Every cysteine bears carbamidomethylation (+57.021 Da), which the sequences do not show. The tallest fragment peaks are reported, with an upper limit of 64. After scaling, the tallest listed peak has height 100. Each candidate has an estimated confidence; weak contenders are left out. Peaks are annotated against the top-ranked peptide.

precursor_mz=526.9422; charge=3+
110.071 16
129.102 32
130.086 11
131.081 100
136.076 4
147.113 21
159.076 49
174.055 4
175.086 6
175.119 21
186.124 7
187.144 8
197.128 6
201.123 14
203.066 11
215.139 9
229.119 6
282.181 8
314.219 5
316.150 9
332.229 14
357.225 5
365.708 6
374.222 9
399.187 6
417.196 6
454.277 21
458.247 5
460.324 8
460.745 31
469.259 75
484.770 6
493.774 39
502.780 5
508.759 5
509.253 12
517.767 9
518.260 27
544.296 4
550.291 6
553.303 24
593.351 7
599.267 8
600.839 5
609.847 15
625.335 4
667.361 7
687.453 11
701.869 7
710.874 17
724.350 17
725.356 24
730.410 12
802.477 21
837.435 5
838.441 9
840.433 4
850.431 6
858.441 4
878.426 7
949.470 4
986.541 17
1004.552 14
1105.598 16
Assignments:
- 129.102: y1-18
- 130.086: y1-17
- 131.081: a2
- 147.113: y1
- 159.076: b2
- 186.124: KG internal
- 187.144: LT-28 internal
- 197.128: LT-18 internal
- 201.123: DL-28 internal
- 203.066: SD internal
- 215.139: LT internal
- 229.119: DL internal
- 314.219: y3-18
- 316.150: SDL internal
- 332.229: y3
- 417.196: SDLT internal
- 460.324: y4
- 493.774: y8-18^2+
- 502.780: y8^2+
- 544.296: y9-18^2+
- 553.303: y9^2+
- 600.839: y10-18^2+
- 609.847: y10^2+
- 667.361: y11^2+
- 687.453: y6
- 701.869: y12-18^2+
- 710.874: y12^2+
- 802.477: y7
- 986.541: y8-18
- 1004.552: y8
- 1105.598: y9
Sequences that fit: {"SASDLTW(+15.99)DNLKGKK": 0.90}
Modifications: oxidation on W7; Chemical formula: C68H111N19O24; Calculated monoisotopic mass: 1577.8049 Da; Precursor mass error: -0.1 ppm; Intensity explained: 57%; Bond coverage: 10 of 13; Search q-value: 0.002; Measured neutral mass: 1577.805 Da; Residues the ladder does not order: S1-A2, N9-L10, G12-K13

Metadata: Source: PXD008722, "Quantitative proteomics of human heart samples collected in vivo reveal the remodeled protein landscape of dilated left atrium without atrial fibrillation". Organism: Homo sapiens. Experimental condition: material: right atrium biopsy; clinical group: mitral valve regurgitation; fraction: 1. The enzyme used for digestion was trypsin. The spectra come from Q Exactive, and fragmentation was by HCD.